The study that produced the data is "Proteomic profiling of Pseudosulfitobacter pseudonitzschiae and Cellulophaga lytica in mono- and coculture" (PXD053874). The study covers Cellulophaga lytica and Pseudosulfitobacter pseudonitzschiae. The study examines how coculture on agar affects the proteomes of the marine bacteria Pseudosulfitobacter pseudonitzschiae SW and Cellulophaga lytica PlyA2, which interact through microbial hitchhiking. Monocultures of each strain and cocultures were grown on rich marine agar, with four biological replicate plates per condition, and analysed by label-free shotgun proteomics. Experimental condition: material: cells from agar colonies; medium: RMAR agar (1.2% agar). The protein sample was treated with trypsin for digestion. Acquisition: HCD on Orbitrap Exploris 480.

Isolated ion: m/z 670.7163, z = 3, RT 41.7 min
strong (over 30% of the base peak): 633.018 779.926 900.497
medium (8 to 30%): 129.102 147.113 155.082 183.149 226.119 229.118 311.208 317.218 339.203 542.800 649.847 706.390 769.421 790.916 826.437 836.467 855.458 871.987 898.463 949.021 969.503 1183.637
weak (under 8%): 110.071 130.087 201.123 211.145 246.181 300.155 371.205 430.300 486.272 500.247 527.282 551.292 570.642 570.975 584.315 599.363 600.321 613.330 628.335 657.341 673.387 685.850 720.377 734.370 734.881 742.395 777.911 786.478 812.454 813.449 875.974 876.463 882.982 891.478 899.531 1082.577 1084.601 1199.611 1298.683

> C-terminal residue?
K, that is, lysine.

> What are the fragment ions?
immonium H 110.071
y1-H2O 129.102
y1-NH3 130.087
y1 147.113
internal-PG 155.082
a2 183.149
b2 211.145
internal-PGA 226.119
y2 246.181
a4 311.208
y3 317.218
b4 339.203
y4 430.300
internal-PGALF 486.272
y9 2+ 542.800
y10 2+ 600.321
y17 3+ 633.018
y11 2+ 649.847
y12 2+ 706.390
y13 2+ 779.926
b14 2+ 790.916
y14 2+ 836.467
y15 2+ 871.987
b16 2+ 882.982
y16 2+ 900.497
y17 2+ 949.021
y9 1084.601
y10 1199.611
y11 1298.683

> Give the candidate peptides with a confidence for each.
LPGALFIVDTMREHIAVK
Confidence: 0.99